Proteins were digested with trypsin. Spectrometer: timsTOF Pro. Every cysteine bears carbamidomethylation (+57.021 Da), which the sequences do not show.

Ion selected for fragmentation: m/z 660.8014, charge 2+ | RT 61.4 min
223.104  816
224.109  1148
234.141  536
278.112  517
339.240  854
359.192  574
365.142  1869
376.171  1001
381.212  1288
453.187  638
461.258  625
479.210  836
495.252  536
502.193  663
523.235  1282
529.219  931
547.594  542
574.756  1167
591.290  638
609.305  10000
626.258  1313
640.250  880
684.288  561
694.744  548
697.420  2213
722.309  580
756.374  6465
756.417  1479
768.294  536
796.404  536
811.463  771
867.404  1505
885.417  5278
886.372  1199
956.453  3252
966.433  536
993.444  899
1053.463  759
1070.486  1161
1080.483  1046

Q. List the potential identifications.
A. SYNAEFPMFSK (firm)

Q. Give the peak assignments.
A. a2 223.104, y2 234.141, int. YN 278.112, b3 365.142, int. FPM 376.171, y3 381.212, int. FPMF 523.235, y5-H2O 591.290, y5 609.305, y6 756.374, y7-H2O 867.404, y7 885.417, y8 956.453, y9-NH3 1053.463, y9 1070.486

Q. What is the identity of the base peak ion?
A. The peak at m/z 609.305 is the ion y5, which here means the last 5 residues (PMFSK), charge 1+.

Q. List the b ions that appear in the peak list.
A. b3.

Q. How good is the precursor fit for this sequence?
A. With a calculated m/z of 660.8001, the error comes to +2.0 ppm.

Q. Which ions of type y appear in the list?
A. y2, y3, y5, y6, y7, y8 and y9.